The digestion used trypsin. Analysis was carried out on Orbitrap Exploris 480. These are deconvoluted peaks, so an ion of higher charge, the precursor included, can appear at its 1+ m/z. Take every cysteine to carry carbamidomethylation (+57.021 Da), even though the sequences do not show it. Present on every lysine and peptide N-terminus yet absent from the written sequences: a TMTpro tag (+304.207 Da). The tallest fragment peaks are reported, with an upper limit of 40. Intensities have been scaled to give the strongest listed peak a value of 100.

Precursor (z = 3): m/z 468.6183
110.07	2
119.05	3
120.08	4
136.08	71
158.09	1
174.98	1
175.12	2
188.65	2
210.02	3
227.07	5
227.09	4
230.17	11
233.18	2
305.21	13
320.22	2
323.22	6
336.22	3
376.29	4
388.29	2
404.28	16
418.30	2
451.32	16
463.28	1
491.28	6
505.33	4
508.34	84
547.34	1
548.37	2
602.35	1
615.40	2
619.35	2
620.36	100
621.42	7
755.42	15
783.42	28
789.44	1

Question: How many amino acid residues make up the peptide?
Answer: Residue count: 7.

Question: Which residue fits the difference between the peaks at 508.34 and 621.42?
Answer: A gap of 113.08 fits leucine or isoleucine (L/I), residue mass 113.08.

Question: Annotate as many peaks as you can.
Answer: immonium Y = 136.08, whole tag = 305.21, a1 = 376.29, b1 = 404.28, y1 = 451.32, b2 = 505.33, y2 = 508.34, b3-H2O = 602.35, b3 = 620.36, y3 = 621.42, a4 = 755.42, b4 = 783.42

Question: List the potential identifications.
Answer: VTDYIGK, very strong

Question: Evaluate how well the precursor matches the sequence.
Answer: We calculate m/z 468.6178, so the error is +1.0 ppm.

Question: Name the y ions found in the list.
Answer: y1, y2 and y3.